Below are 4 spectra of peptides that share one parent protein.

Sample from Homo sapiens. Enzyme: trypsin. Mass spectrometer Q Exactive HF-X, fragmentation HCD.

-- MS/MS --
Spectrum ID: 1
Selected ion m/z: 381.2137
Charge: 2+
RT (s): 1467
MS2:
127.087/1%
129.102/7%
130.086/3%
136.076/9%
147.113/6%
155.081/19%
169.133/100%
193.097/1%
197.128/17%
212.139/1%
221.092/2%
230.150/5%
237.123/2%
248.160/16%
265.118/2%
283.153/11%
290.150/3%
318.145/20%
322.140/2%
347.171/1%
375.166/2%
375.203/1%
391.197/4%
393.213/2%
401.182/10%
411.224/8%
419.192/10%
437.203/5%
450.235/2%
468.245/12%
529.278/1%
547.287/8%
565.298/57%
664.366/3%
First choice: PVPGYTK (prob. 0.99)
Peak annotations: 127.087 int. PG-28, 129.102 y1-18, 130.086 y1-17, 136.076 imm. Y, 147.113 y1, 155.081 int. PG, 169.133 a2, 193.097 int. GY-28, 197.128 b2, 221.092 int. GY, 230.150 y2-18, 237.123 int. YT-28, 248.160 y2, 265.118 int. YT, 283.153 y5^2+, 318.145 int. PGY, 322.140 int. GYT, 393.213 y3-18, 411.224 y3, 419.192 int. PGYT, 450.235 y4-18, 468.245 y4, 547.287 y5-18, 565.298 y5, 664.366 y6

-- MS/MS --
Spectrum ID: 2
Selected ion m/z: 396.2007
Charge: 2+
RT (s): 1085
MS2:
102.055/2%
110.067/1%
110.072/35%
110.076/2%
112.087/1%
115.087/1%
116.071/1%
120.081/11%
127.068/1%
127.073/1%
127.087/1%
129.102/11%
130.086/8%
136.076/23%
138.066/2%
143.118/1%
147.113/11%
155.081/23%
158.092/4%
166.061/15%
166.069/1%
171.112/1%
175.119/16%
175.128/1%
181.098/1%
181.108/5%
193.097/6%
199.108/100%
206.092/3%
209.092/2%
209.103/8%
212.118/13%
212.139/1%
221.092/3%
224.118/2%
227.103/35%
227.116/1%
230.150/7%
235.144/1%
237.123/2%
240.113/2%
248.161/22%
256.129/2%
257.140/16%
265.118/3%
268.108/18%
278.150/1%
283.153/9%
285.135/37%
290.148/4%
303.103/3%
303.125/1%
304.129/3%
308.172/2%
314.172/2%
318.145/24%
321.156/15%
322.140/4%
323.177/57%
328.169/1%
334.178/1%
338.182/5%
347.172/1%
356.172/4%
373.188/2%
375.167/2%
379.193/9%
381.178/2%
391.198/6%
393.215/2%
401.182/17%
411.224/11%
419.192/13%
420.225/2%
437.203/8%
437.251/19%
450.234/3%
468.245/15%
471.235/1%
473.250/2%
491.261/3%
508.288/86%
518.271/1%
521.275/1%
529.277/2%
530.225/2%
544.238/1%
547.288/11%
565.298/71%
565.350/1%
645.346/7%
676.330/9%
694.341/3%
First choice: PEPGYTK (prob. 0.99)
Peak annotations: 102.055 imm. E, 129.102 y1-18, 130.086 y1-17, 136.076 imm. Y, 147.113 y1, 199.108 a2, 209.092 b2-18, 227.103 b2, 230.150 y2-18, 248.161 y2, 283.153 y5^2+, 304.129 int. GYT-18, 318.145 int. PGY, 322.140 int. GYT, 381.178 b4, 393.215 y3-18, 411.224 y3, 419.192 int. PGYT, 450.234 y4-18, 468.245 y4, 544.238 b5, 547.288 y5-18, 565.298 y5, 676.330 y6-18, 694.341 y6

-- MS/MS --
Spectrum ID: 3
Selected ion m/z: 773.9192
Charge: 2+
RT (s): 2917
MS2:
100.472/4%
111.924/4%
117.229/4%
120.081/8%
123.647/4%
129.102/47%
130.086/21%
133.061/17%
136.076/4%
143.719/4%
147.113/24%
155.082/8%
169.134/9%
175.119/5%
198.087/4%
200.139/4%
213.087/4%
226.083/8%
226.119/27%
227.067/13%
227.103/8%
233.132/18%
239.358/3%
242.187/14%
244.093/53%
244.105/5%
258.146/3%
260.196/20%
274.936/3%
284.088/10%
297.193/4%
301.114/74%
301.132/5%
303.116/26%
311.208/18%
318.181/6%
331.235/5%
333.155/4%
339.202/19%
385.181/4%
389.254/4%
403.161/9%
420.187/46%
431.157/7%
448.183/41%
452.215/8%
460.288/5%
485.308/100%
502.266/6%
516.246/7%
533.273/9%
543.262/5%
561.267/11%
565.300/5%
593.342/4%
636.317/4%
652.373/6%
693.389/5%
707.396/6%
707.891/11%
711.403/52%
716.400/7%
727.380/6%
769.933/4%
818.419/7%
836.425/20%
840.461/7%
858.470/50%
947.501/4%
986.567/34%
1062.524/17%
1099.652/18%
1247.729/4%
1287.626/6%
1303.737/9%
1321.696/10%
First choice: DQGFIKFPEPGAIK (prob. 0.99)
Peak annotations: 120.081 imm. F, 129.102 y1-18, 130.086 y1-17, 147.113 y1, 155.082 int. PG, 226.083 b2-18, 226.119 int. PGA, 227.067 b2-17, 227.103 int. PE, 242.187 y2-18, 244.093 b2, 260.196 y2, 284.088 b3-17, 301.114 b3, 318.181 int. GFI, 331.235 y3, 333.155 int. QGF, 339.202 int. PGAI, 389.254 int. FIK, 420.187 a4, 431.157 b4-17, 448.183 b4, 452.215 int. PEPGA, 485.308 y5, 502.266 int. KFPE, 533.273 a5, 561.267 b5, 565.300 int. PEPGAI, 652.373 y12^2+, 693.389 y7-18, 707.396 y13-18^2+, 707.891 y13-17^2+, 711.403 y7, 716.400 y13^2+, 818.419 b7-18, 836.425 b7, 840.461 y8-18, 858.470 y8, 986.567 y9, 1062.524 b9, 1099.652 y10, 1287.626 b12, 1303.737 y12

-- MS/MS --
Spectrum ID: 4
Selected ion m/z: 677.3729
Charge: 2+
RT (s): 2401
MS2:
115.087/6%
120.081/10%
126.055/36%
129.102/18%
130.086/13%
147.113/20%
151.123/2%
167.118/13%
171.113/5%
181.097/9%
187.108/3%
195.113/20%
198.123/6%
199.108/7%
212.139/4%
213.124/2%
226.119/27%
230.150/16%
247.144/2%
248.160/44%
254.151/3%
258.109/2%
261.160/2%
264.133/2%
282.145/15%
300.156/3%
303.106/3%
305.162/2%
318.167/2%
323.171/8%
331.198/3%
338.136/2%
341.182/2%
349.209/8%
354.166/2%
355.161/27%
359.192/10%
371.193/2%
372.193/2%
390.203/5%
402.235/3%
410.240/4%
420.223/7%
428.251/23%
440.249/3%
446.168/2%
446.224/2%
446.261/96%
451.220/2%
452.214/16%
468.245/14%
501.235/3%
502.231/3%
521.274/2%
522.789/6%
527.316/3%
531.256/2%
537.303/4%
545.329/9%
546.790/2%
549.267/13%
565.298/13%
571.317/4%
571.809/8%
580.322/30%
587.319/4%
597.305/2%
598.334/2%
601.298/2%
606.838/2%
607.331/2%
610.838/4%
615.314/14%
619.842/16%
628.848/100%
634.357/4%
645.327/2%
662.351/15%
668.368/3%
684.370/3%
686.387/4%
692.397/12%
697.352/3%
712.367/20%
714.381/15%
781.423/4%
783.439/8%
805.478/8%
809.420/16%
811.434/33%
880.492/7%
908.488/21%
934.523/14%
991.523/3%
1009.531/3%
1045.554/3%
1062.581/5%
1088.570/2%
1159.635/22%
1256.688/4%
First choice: PPPQEIFVPTTK (prob. 0.99)
Peak annotations: 120.081 imm. F, 129.102 y1-18, 130.086 y1-17, 147.113 y1, 167.118 a2, 171.113 int. PT-28, 181.097 int. PT-18, 195.113 b2, 198.123 int. PQ-28, 199.108 int. PT, 226.119 int. PQ, 230.150 y2-18, 247.144 int. FV, 248.160 y2, 258.109 int. QE, 261.160 int. IF, 282.145 int. PTT-18, 300.156 int. PTT, 323.171 int. PPQ, 331.198 y3-18, 349.209 y3, 355.161 int. PQE, 371.193 int. QEI, 372.193 int. EIF-18, 390.203 int. EIF, 420.223 b4, 428.251 y4-18, 446.261 y4, 452.214 int. PPQE, 468.245 int. PQEI, 521.274 a5, 522.789 y9-18^2+, 527.316 y5-18, 531.256 b5-18, 545.329 y5, 549.267 b5, 565.298 int. PPQEI, 571.317 y10-18^2+, 571.809 y10-17^2+, 580.322 y10^2+, 615.314 int. PQEIF, 619.842 y11-18^2+, 628.848 y11^2+, 634.357 a6, 645.327 b6-17, 662.351 b6, 668.368 p-18^2+, 692.397 y6, 712.367 int. PPQEIF, 714.381 int. PQEIFV, 781.423 a7, 805.478 y7, 809.420 b7, 880.492 a8, 908.488 b8, 934.523 y8, 1045.554 y9-17, 1062.581 y9, 1088.570 b10-18, 1159.635 y10, 1256.688 y11

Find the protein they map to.
Small proline-rich protein 3 (SPRR3, Q9UBC9).

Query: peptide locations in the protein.
PPPQEIFVPTTK (27-38), PEPGYTK (102-108), DQGFIKFPEPGAIK (119-132), PVPGYTK (142-148).

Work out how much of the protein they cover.
Residues covered: 40; residues in the protein: 169; coverage: 24%.